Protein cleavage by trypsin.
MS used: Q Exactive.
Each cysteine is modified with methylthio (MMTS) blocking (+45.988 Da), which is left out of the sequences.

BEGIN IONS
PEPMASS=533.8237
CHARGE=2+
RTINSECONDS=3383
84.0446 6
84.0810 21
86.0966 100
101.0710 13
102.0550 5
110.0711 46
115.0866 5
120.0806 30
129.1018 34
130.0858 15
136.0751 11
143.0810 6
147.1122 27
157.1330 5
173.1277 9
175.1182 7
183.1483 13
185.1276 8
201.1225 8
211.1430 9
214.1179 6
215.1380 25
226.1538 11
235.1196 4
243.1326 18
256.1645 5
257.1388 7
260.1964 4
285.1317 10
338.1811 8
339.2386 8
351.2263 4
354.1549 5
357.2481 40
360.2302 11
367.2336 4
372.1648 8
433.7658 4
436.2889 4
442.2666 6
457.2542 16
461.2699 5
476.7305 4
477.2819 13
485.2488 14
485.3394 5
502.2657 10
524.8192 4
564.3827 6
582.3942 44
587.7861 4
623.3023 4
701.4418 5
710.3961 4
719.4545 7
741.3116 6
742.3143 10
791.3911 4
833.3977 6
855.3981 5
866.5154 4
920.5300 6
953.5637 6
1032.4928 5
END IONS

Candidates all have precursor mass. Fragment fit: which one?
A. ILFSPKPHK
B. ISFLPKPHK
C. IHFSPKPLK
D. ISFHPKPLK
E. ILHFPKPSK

The answer is ISFHPKPLK, option D.

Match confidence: 0.99
Interpreted peaks:
  84.0810 imm K-NH3
  86.0966 imm L/I
  110.0711 imm H
  120.0806 imm F
  129.1018 y1-H2O
  130.0858 y1-NH3
  147.1122 y1
  173.1277 a2
  183.1483 int(PL-CO)
  201.1225 b2
  211.1430 int(PL)
  226.1538 int(PK)
  235.1196 int(HP)
  257.1388 int(FH-CO)
  260.1964 y2
  285.1317 int(FH)
  339.2386 y3-H2O
  354.1549 int(SFH-H2O)
  357.2481 y3
  360.2302 y6²⁺
  372.1648 int(SFH)
  433.7658 y7²⁺
  436.2889 int(PKPL)
  457.2542 a4
  477.2819 y8²⁺
  485.2488 b4
  485.3394 y4
  524.8192 p-H2O²⁺
  582.3942 y5
  710.3961 b6
  719.4545 y6
  866.5154 y7
  920.5300 b8
  953.5637 y8